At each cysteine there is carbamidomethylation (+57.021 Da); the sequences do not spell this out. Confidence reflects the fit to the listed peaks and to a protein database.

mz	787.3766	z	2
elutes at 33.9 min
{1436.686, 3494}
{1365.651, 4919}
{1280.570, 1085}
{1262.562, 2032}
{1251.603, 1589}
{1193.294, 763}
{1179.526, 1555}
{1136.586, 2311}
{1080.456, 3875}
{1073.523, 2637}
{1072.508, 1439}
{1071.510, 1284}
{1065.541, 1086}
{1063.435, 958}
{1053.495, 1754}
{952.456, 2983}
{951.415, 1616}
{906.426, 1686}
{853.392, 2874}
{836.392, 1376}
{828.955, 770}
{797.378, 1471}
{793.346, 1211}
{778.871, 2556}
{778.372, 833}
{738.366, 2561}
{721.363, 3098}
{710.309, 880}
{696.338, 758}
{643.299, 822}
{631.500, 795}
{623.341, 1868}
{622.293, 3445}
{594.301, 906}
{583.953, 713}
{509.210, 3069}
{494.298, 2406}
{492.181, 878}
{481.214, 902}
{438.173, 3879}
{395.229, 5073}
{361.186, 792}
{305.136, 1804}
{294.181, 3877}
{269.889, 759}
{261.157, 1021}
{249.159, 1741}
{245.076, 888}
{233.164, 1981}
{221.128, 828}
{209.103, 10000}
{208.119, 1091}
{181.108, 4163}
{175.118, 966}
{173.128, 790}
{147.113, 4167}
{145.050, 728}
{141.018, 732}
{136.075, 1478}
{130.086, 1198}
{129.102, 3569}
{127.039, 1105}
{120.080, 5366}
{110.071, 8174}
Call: no reliable match
Measured neutral mass: 1572.739 Da

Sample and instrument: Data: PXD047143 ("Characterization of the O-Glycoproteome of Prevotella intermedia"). Species: Prevotella intermedia ATCC 25611 = DSM 20706. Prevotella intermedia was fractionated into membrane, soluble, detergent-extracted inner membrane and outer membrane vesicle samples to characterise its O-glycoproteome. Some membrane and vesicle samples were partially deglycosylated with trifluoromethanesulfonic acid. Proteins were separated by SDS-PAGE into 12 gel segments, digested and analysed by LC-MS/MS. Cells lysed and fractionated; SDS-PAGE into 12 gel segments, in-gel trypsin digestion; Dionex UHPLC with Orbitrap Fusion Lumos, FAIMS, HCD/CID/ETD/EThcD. Recorded for this sample: strain: ATCC 25611. Digested with trypsin. Instrument | Orbitrap Fusion Lumos.